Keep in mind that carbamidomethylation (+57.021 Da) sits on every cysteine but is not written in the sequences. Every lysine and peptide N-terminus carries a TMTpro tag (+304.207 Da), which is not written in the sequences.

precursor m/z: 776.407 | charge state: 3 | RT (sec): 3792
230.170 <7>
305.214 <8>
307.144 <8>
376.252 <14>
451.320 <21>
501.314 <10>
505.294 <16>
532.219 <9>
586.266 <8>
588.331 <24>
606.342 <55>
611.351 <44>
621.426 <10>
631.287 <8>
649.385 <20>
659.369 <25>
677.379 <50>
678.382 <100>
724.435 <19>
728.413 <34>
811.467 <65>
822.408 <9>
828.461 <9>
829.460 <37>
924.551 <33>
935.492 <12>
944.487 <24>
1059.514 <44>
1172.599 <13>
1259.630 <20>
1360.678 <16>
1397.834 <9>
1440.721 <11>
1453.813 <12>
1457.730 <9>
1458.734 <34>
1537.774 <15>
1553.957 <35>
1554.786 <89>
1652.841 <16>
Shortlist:
1) AETAPPPTSIDDTPEVLNR (0.90)
Elemental formula: C94[13C]7H164N24[15N]2O36; Calculated mass: 2326.1977 Da; Explained intensity: 23%; From protein: Phosphatidate cytidylyltransferase 2 (Cds2, Q91XU8); Residues: 38-56
Fragment matches: 501.314 (y4), 828.461 (y7 +TPE), 376.252 (b1 +A), 505.294 (b2 +E), 606.342 (b3 +T), 677.379 (b4 +A), 588.331 (b3-H2O), 659.369 (b4-H2O), 649.385 (a4), 305.214 (tag ion)

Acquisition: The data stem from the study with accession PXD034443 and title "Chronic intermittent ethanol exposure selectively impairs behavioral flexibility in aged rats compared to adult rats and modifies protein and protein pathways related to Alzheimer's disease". Species: Rattus norvegicus. The digestion used trypsin. MS/MS acquired on Q Exactive HF.